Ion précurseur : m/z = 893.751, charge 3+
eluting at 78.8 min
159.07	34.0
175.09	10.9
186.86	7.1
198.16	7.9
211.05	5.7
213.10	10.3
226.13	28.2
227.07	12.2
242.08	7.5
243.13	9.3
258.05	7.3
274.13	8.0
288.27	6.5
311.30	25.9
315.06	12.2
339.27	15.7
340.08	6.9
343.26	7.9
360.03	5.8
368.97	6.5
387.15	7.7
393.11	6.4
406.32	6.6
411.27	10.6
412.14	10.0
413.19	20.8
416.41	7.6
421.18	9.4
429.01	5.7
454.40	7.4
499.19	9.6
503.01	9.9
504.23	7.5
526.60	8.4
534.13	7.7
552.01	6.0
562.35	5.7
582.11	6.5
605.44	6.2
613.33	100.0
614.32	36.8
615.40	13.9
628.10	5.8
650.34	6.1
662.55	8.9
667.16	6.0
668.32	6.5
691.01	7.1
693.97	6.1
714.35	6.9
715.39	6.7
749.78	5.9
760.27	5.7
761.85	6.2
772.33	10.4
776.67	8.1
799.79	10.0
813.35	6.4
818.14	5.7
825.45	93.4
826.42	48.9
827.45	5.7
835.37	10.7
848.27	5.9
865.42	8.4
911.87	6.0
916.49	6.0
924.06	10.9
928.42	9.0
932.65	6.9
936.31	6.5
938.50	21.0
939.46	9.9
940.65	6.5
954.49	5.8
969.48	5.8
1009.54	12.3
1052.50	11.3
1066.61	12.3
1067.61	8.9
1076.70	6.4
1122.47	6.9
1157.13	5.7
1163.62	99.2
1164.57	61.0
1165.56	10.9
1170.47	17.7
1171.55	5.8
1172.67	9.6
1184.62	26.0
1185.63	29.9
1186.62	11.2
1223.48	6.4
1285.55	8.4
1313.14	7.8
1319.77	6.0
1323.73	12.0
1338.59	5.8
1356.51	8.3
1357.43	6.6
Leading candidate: AYWTGYGEGNAWC(cam)PGALPDPEIVR
Est. probability: 0.99
Chemical formula: C122H171N31O36S | Calculated mass: 2678.2224 Da | Explained intensity: 52% | Bonds covered: 13 of 23 | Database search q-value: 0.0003 | Precursor neutral mass: 2678.231 Da
Ions assigned:
159.07  immonium W
175.09  y1
274.13  y2
393.11  a3
413.19  y7^2
421.18  b3
499.19  y4-NH3
613.33  y5
614.32  y5 13C
662.55  y12^2
714.35  a6
749.78  b13-H2O^2
825.45  y7
826.42  y7 13C
928.42  b8
938.50  y8
939.46  y8 13C
969.48  y18^2
1009.54  y9
1066.61  y10
1067.61  y10 13C
1163.62  y11
1164.57  y11 13C
1170.47  b11
1171.55  b11 13C
1323.73  y12
1356.51  b12
1357.43  b12 13C

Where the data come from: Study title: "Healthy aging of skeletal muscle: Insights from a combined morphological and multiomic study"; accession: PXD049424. The sample was taken from Homo sapiens. The enzyme used for digestion was trypsin. Measured on Orbitrap Fusion Lumos (HCD). Fragments were measured at unit resolution, so match them within 0.5 m/z.